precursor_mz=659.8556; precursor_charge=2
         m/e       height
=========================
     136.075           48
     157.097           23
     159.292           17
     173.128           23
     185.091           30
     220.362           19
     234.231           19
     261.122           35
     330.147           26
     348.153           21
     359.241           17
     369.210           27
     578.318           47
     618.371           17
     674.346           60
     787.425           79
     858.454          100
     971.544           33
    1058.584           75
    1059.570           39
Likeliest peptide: YPSLAIAEDIAR (confidence 0.99)
Theoretical neutral mass: 1317.6929 Da | Error: +2.9 ppm | Matched intensity: 82% | Backbone bonds with an ion: 7 of 11 | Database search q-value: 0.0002 | Protein: Vitellogenin-6 (vit-6, P18948) | Protein positions: 455-466 | Species: Caenorhabditis elegans | Measured neutral mass: 1317.697 Da | Order not fixed by the main ion series: A7-D9, I10-R12
Assignments:
136.075,imm Y
157.097,PS-CO internal
185.091,PS internal
261.122,b2
330.147,b3-H2O
348.153,b3
359.241,y3
369.210,PSLA internal
578.318,y11^2
674.346,y6
787.425,y7
858.454,y8
971.544,y9
1058.584,y10

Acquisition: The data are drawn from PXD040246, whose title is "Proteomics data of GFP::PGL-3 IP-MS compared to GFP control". The sample material stems from Caenorhabditis elegans. Recorded for this sample: material: embryos; treatment: heat stress (26 °C); extract: GFP-Trap immunoprecipitation. The protease here was trypsin. Precursors were fragmented using HCD; instrument: Orbitrap Exploris 480.